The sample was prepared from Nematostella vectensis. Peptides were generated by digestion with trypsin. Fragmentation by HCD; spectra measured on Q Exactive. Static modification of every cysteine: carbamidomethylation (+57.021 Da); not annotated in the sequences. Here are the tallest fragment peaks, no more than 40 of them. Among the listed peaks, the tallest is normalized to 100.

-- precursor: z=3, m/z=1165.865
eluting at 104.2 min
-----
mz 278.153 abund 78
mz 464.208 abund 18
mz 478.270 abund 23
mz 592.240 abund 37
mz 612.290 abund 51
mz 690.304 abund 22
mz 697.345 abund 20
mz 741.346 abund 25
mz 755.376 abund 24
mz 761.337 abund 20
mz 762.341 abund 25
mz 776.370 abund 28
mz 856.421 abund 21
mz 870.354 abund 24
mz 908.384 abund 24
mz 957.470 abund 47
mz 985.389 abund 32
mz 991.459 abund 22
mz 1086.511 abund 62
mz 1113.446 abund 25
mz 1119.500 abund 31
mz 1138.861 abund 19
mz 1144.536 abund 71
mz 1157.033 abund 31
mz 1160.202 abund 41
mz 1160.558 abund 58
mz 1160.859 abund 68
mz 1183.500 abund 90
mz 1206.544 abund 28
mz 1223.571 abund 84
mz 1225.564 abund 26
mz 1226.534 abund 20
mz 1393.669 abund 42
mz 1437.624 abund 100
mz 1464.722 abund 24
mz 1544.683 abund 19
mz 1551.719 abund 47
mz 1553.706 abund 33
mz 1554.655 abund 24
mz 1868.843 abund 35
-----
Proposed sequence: FRCPEAM[Oxidation]FQPSFLGMESAGIHETTYNSIMK
P(correct): 0.99
PTMs: oxidation on M7
Molecular formula: C153H231N39O47S4
Calculated monoisotopic mass: 3494.5767 Da
Cleavages seen: 17 of 29
Measured neutral mass: 3494.573 Da
Peak assignments:
mz,ion
1183.500,b9
1223.571,y10
278.153,y2
1144.536,precursor-CH4SO³⁺
1086.511,y9
612.290,y10²⁺
957.470,y8
1393.669,y12
1160.202,precursor-NH3³⁺
592.240,int(PEAM[Oxidation]F)
1868.843,y17
1119.500,b9-CH4SO
1157.033,y21²⁺
776.370,y14²⁺
1206.544,y10-NH3
908.384,b7
1464.722,y13
755.376,y6
478.270,y4
991.459,y18²⁺
690.304,b5
856.421,y7
761.337,b6
697.345,y12²⁺
1544.683,b27-NH3²⁺
464.208,b3